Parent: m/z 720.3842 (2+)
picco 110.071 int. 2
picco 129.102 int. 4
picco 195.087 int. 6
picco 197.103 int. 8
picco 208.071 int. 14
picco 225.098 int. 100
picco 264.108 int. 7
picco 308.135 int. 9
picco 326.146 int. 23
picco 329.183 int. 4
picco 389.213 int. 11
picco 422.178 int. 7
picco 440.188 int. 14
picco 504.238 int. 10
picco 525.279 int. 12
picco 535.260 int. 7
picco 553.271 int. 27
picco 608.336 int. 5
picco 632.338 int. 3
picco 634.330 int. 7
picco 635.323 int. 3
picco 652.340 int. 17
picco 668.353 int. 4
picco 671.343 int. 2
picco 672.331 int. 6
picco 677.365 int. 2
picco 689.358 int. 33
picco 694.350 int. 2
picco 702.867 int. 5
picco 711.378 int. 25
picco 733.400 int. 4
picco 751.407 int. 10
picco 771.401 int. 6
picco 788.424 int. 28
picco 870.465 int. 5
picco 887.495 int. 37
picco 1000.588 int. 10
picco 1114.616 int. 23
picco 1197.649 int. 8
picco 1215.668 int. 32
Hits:
1. SHTNIVVGKDNQK [firm]
Molecular formula: C60H102N20O21
Calculated monoisotopic mass: 1438.7528 Da
Cleavages seen: 9 of 12
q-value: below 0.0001
Source protein: Apolipophorins (100120378, A0A7M7G5E8)
Organism: Nasonia vitripennis
Neutral mass: 1438.754 Da
Order not fixed by the main ion series: S1-H2, N11-K13
Explained peaks: 389.213 is y3 | 504.238 is y4 | 632.338 is y5 | 689.358 is y6 | 788.424 is y7 | 887.495 is y8 | 1000.588 is y9 | 1114.616 is y10 | 1215.668 is y11 | 608.336 is y11++ | 225.098 is b2 | 326.146 is b3 | 440.188 is b4 | 553.271 is b5 | 652.340 is b6 | 751.407 is b7 | 129.102 is y1-H2O | 671.343 is y6-H2O | 672.331 is y6-NH3 | 771.401 is y7-NH3 | 870.465 is y8-NH3 | 1197.649 is y11-H2O | 668.353 is y12-NH3++ | 308.135 is b3-H2O | 422.178 is b4-H2O | 535.260 is b5-H2O | 634.330 is b6-H2O | 733.400 is b7-H2O | 197.103 is a2 | 525.279 is a5 | 711.378 is prec-H2O++ | 329.183 is int. TNI | 110.071 is Imm-H

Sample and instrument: The sample was taken from Nasonia vitripennis. Enzyme: trypsin. Instrument used: Q Exactive HF.